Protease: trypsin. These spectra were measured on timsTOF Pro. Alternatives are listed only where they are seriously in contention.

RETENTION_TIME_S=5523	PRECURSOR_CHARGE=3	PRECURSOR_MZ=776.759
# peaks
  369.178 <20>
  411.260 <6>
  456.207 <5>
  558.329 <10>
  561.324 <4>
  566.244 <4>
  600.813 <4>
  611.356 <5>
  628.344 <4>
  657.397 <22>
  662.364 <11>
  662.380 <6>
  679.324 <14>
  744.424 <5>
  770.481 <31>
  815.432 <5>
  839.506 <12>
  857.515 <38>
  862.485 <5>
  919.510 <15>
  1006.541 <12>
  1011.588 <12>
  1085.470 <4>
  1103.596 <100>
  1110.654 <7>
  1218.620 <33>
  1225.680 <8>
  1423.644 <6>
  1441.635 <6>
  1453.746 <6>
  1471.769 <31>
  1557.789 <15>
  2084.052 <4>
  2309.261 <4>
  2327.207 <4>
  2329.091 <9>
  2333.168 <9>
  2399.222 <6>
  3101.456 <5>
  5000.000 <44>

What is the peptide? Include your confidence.
SPIIFVLSPGVDPSGSLTTLAEK (0.98)

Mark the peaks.
int(PGVD): 369.18
b4: 411.26
b5: 558.33
y5: 561.32
y12-H2O++: 600.81
b6: 657.40
b7: 770.48
b8-H2O: 839.51
b8: 857.52
y8: 862.49
y9: 919.51
y10: 1006.54
b10: 1011.59
y11: 1103.60
b11: 1110.65
y12: 1218.62
b12: 1225.68
y15-H2O: 1453.75
y15: 1471.77

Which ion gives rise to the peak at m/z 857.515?
At m/z 857.515: b8, corresponding to the first 8 residues (SPIIFVLS), charge 1+.

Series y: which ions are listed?
y5, y8, y9, y10, y11, y12 and y15.

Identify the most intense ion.
The identity of the m/z 1103.596 peak is y11: the last 11 residues (PSGSLTTLAEK), charge 1+.

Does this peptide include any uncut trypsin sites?
Zero.